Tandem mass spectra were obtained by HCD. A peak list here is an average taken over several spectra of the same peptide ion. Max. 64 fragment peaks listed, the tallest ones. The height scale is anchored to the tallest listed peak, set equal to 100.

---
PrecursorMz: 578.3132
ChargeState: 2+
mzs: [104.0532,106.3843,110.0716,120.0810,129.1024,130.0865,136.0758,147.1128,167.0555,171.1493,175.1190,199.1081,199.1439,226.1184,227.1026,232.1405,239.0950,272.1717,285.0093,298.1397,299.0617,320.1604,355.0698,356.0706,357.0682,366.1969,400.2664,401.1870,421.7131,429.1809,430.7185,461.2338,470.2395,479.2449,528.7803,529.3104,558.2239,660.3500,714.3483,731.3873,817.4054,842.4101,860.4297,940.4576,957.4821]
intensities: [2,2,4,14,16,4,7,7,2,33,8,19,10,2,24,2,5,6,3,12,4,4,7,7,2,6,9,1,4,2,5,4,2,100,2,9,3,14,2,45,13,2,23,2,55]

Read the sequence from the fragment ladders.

Precursor record: m/z 578.3132 | charge 2+ | neutral mass 1154.612 Da.

y ladder as read from the C-terminus, with water plus a proton (19.018) as the base:
y1 175.1190: +156.1012 = R
y2 272.1717: +97.0527 = P
y3 400.2664: +128.0947 = K
y4 529.3104: +129.0440 = E
y5 660.3500: +131.0396 = M
y6 731.3873: +71.0373 = A
y7 860.4297: +129.0424 = E
y8 957.4821: +97.0524 = P
What is left from the last y ion to MH+: 198.14 = maybe V + V

The steps fix [198.14 Da]PEAMEKPR, where a mass stands for residues that they leave open.

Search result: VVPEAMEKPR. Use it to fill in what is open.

VV accounts for the 198.14 gap (calc. 198.137).
The whole peptide comes to 1154.612 Da, against 1154.612 measured.

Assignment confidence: 0.99
Ion assignments: 104.0532 is immonium M, 171.1493 is a2, 175.1190 is y1, 199.1081 is internal PE-28, 199.1439 is b2, 227.1026 is internal PE, 272.1717 is y2, 298.1397 is internal PEA, 366.1969 is y6(2+), 400.2664 is y3, 421.7131 is y7-18(2+), 429.1809 is internal PEAM, 430.7185 is y7(2+), 470.2395 is y8-18(2+), 479.2449 is y8(2+), 528.7803 is y9(2+), 529.3104 is y4, 558.2239 is internal PEAME, 660.3500 is y5, 731.3873 is y6, 860.4297 is y7, 940.4576 is y8-17, 957.4821 is y8